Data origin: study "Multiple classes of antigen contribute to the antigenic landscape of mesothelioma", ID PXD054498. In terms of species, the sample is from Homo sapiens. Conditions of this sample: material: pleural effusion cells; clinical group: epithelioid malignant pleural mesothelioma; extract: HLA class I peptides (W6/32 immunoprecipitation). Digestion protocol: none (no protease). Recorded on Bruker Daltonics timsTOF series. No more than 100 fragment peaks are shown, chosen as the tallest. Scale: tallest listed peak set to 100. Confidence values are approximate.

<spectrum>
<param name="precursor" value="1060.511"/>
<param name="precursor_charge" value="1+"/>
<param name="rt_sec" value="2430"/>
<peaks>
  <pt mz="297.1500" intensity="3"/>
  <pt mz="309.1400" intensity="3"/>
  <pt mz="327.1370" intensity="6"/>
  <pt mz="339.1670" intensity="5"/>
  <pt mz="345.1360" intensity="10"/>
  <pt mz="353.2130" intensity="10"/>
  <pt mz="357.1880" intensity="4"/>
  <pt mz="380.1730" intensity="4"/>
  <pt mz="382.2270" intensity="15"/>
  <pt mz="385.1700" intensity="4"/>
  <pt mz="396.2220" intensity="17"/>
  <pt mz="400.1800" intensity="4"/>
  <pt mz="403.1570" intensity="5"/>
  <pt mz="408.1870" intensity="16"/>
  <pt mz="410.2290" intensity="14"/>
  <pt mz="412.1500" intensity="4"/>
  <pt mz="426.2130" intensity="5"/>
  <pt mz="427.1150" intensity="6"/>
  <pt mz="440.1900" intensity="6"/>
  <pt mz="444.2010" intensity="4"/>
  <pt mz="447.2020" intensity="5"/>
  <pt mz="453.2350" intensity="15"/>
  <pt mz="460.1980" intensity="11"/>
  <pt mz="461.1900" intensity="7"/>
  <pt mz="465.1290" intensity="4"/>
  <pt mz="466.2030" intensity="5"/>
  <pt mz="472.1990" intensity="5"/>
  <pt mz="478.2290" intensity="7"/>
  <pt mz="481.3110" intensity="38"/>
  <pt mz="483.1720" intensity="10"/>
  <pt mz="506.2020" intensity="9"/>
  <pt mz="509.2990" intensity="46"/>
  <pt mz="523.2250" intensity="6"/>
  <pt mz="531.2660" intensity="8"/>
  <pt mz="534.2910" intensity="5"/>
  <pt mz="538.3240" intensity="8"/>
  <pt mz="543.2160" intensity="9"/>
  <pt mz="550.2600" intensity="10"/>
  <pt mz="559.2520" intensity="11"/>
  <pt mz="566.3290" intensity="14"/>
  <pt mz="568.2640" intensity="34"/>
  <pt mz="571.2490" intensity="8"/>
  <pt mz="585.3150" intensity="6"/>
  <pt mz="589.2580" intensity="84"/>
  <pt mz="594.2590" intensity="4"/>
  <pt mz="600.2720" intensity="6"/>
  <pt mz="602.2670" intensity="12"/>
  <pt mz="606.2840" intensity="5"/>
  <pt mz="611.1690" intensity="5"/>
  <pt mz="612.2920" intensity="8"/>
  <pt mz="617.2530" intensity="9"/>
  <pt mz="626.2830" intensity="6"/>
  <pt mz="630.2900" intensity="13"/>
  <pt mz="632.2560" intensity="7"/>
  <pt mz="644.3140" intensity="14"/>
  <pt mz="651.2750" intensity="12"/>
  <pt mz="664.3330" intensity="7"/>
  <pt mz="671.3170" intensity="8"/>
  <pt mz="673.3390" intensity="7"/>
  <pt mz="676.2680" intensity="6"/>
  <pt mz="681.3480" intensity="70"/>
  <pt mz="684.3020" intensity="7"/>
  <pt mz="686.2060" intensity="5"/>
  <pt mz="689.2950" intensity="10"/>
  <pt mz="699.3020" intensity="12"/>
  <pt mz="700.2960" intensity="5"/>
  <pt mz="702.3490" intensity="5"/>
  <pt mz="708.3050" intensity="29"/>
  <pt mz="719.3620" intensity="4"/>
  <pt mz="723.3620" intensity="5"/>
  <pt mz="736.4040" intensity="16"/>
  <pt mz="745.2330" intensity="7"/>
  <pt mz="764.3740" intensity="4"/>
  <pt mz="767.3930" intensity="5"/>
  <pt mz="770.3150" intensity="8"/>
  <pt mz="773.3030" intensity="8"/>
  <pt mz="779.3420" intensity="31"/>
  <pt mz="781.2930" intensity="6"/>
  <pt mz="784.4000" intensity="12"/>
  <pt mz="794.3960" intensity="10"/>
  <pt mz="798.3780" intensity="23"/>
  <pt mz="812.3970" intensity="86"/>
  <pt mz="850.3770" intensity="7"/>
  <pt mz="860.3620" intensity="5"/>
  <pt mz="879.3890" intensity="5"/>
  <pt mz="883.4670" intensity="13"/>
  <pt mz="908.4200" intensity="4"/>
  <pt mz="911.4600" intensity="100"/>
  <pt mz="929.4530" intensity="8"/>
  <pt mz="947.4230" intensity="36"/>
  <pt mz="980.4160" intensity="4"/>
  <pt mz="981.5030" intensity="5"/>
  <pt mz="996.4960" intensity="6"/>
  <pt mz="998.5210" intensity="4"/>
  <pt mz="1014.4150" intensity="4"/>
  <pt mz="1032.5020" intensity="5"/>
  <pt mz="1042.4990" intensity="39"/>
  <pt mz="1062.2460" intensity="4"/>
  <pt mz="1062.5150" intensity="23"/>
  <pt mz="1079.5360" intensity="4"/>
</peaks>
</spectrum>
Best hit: LPAAGVGDMVM, 99%
Modified residues: none
Molecular formula: C45H77N11O14S2
Matched intensity: 47%
Protein's organism: Homo sapiens
Measured neutral mass: 1059.504 Da
Order taken from the database: none
Labelled peaks: 297.1500 is PAAG internal, 353.2130 is b4, 380.1730 is y3, 396.2220 is PAAGV internal, 403.1570 is VGDM internal, 410.2290 is b5, 481.3110 is a6, 509.2990 is b6, 538.3240 is a7, 566.3290 is b7, 651.2750 is y6, 681.3480 is b8, 708.3050 is y7, 779.3420 is y8, 784.4000 is a9, 794.3960 is b9-H2O, 812.3970 is b9, 850.3770 is y9, 883.4670 is a10, 911.4600 is b10, 947.4230 is y10, 1042.4990 is precursor-H2O